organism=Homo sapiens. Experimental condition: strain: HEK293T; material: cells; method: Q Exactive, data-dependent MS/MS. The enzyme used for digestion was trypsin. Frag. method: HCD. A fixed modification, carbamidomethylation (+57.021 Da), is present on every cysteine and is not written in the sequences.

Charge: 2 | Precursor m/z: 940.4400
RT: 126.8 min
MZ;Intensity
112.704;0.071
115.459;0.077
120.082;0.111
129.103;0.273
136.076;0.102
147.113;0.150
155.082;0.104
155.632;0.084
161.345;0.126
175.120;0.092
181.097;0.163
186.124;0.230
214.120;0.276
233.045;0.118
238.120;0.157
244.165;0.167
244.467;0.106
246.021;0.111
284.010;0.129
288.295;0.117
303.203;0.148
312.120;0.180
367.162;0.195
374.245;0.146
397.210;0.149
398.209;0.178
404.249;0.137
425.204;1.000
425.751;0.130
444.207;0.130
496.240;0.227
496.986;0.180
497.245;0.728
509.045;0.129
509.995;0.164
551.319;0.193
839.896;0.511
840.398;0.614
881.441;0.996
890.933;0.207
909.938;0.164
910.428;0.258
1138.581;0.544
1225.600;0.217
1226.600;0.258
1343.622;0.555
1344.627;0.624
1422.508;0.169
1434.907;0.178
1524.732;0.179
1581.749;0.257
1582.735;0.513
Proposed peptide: [Carbamyl]-GTPGPDSSGSLGSGEFTGVK (99%)
PTMs: carbamylation on the N-terminus
Precursor error: +3.1 ppm
Backbone bonds with an ion: 10 of 19
Measured neutral mass: 1878.865 Da
Order not fixed by the main ion series: G1-T2, P5-S7, G9-L11, G12-E15, G18-V19
Fragment assignments:
  120.08 imm. F
  129.10 y1-H2O
  147.11 y1
  303.20 y3
  367.16 PGPD internal
  404.25 y4
  551.32 y5
  839.90 y18++
  840.40 y18++ isotope
  881.44 y9
  1138.58 y12
  1225.60 y13
  1226.60 y13 isotope
  1524.73 y16
  1581.75 y17